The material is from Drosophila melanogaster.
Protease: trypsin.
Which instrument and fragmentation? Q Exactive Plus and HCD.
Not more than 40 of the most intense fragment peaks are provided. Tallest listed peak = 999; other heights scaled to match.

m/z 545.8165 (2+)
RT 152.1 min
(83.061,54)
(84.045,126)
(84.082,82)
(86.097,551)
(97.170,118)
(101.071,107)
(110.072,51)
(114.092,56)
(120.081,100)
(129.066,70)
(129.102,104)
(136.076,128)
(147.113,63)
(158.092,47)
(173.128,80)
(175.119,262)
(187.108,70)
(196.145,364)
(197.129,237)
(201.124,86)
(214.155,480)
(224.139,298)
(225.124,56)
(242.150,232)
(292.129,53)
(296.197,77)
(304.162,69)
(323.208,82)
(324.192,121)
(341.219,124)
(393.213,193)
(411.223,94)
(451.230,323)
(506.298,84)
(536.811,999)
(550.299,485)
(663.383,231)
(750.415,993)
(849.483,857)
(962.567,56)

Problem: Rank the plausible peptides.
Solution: {"QLVSLVFER": 0.99}

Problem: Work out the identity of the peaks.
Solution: 175.119 -> y1 | 304.162 -> y2 | 451.230 -> y3 | 550.299 -> y4 | 663.383 -> y5 | 750.415 -> y6 | 849.483 -> y7 | 962.567 -> y8 | 242.150 -> b2 | 341.219 -> b3 | 158.092 -> y1-NH3 | 224.139 -> b2-H2O | 225.124 -> b2-NH3 | 323.208 -> b3-H2O | 324.192 -> b3-NH3 | 411.223 -> b4-NH3 | 101.071 -> a1 | 214.155 -> a2 | 536.811 -> p-H2O++ | 173.128 -> int SL-CO | 187.108 -> int VS | 201.124 -> int SL | 84.045 -> imm E-H2O | 86.097 -> imm L/I | 120.081 -> imm F